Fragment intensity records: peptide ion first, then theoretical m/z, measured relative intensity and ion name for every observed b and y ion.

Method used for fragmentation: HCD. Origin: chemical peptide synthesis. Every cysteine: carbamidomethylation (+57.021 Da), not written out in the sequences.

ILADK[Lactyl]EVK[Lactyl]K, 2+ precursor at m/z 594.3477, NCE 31
  147.113/306 [y1]
  227.175/434 [b2]
  298.213/44 [b3]
  307.181/2 [b5^2+]
  347.229/175 [y2]
  388.232/73 [y5^2+]
  413.239/5 [b4]
  445.745/16 [y6^2+]
  446.297/126 [y3]
  481.264/192 [y7^2+]
  575.340/56 [y4]
  613.356/32 [b5]
  742.398/9 [b6]
  775.456/165 [y5]
  890.483/209 [y6]
  961.520/999 [y7]
  1074.604/189 [y8]

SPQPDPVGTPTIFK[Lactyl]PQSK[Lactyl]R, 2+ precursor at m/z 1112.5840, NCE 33
  175.119/291 [y1]
  185.092/107 [b2]
  313.151/146 [b3]
  525.230/175 [b5]
  622.283/72 [b6]
  687.378/663 [y5]
  721.352/69 [b7]
  887.495/110 [y6]
  1034.563/240 [y7]
  1147.647/83 [y8]
  1345.747/999 [y10]
  1446.795/143 [y11]
  1503.817/611 [y12]
  1699.938/609 [y14]
  1912.017/160 [y16]

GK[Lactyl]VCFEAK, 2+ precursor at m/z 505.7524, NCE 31
  147.113/362 [y1]
  218.150/306 [y2]
  258.145/999 [b2]
  347.193/210 [y3]
  357.213/98 [b3]
  494.261/216 [y4]
  517.244/33 [b4]
  664.312/4 [b5]
  793.355/17 [b6]

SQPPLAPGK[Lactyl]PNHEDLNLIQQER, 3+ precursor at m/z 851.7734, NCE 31
  175.119/999 [y1]
  216.098/931 [b2]
  304.162/100 [y2]
  313.151/102 [b3]
  337.185/82 [y5^2+]
  410.203/28 [b4]
  432.220/117 [y3]
  560.279/289 [y4]
  580.309/8 [b11^2+]
  594.325/137 [b6]
  629.325/29 [y10^2+]
  673.363/246 [y5]
  697.855/157 [y11^2+]
  748.399/111 [b8]
  754.876/14 [y12^2+]
  770.873/20 [b14^2+]
  786.447/102 [y6]
  803.403/197 [y13^2+]
  827.415/34 [b15^2+]
  884.437/4 [b16^2+]
  900.490/216 [y7]
  931.971/16 [y15^2+]
  980.498/921 [y16^2+]
  997.521/47 [b18^2+]
  1013.574/169 [y8]
  1016.016/356 [y17^2+]
  1061.550/14 [b19^2+]
  1072.558/72 [y18^2+]
  1121.085/341 [y19^2+]
  1128.601/229 [y9]
  1169.611/797 [y20^2+]
  1257.643/88 [y10]
  1296.670/17 [b12]
  1394.702/65 [y11]
  1508.745/34 [y12]
  1540.739/7 [b14]
  1605.798/230 [y13]

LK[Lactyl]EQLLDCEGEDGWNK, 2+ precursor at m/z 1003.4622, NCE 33
  147.113/130 [y1]
  261.156/317 [y2]
  314.207/999 [b2]
  443.250/440 [b3]
  447.235/136 [y3]
  504.257/512 [y4]
  571.309/231 [b4]
  619.283/251 [y5]
  684.393/178 [b5]
  748.326/88 [y6]
  805.348/331 [y7]
  934.390/75 [y8]

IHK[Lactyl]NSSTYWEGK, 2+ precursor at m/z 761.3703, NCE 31
  147.113/257 [y1]
  204.134/559 [y2]
  251.150/999 [b2]
  333.177/241 [y3]
  370.190/5 [b6^2+]
  392.187/4 [y6^2+]
  451.266/384 [b3]
  519.256/242 [y4]
  565.309/31 [b4]
  595.285/17 [b9^2+]
  652.341/31 [b5]
  682.320/90 [y5]
  688.318/12 [b11^2+]
  704.828/76 [y11^2+]
  739.373/12 [b6]
  783.367/32 [y6]
  840.421/9 [b7]
  870.399/23 [y7]
  957.431/108 [y8]
  1003.484/77 [b8]
  1071.474/128 [y9]
  1189.564/14 [b9]
  1271.590/100 [y10]
  1318.606/14 [b10]

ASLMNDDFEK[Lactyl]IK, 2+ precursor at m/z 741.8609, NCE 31
  147.113/857 [y1]
  159.076/707 [b2]
  260.197/266 [y2]
  272.160/999 [b3]
  426.229/96 [y6^2+]
  460.313/378 [y3]
  540.764/232 [y8^2+]
  589.356/316 [y4]
  606.284/105 [y9^2+]
  612.266/236 [b10^2+]
  736.424/386 [y5]
  747.298/37 [b7]
  851.451/428 [y6]
  966.478/335 [y7]
  1080.521/839 [y8]
  1211.561/529 [y9]
  1324.645/70 [y10]

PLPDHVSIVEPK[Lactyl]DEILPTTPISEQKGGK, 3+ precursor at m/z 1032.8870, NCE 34
  147.113/153 [y1]
  211.144/155 [b2]
  261.156/80 [y3]
  423.224/79 [b4]
  560.283/95 [b5]
  659.351/254 [b6]
  746.383/227 [b7]
  750.391/110 [b13^2+]
  814.912/115 [b14^2+]
  859.467/393 [b8]
  958.536/338 [b9]
  1087.578/999 [b10]
  1384.747/294 [b12]
  1443.758/90 [y26^2+]
  1499.774/251 [b13]
  1628.817/209 [b14]

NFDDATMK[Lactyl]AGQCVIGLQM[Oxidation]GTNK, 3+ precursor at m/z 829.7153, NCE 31
  131.081/27 [y2^2+]
  147.113/276 [y1]
  261.156/217 [y2]
  262.119/578 [b2]
  347.663/39 [y6^2+]
  362.203/62 [y3]
  377.146/29 [b3]
  404.205/79 [y7^2+]
  419.225/309 [y4]
  489.258/136 [y9^2+]
  492.173/100 [b4]
  498.211/174 [b8^2+]
  533.729/31 [b9^2+]
  562.240/27 [b10^2+]
  563.210/136 [b5]
  566.260/285 [y5]
  626.269/212 [b11^2+]
  664.257/49 [b6]
  682.837/102 [y12^2+]
  694.319/205 [y6]
  711.347/66 [y13^2+]
  795.298/149 [b7]
  807.403/165 [y7]
  846.924/122 [y15^2+]
  864.424/999 [y8]
  977.508/903 [y9]
  1034.960/66 [b18^2+]
  1066.451/74 [b9]
  1076.577/342 [y10]
  1123.472/6 [b10]
  1171.016/11 [b21^2+]
  1251.531/31 [b11]
  1364.666/69 [y12]

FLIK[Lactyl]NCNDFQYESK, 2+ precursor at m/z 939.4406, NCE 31
  147.113/175 [y1]
  234.145/854 [y2]
  261.160/999 [b2]
  363.187/309 [y3]
  374.244/85 [b3]
  481.742/153 [b7^2+]
  526.251/465 [y4]
  612.790/16 [b9^2+]
  652.764/20 [y10^2+]
  654.309/197 [y5]
  688.403/5 [b5]
  801.378/367 [y6]
  916.405/76 [y7]
  962.476/12 [b7]
  1030.448/103 [y8]
  1224.572/6 [b9]
  1352.630/51 [b10]
  1515.694/6 [b11]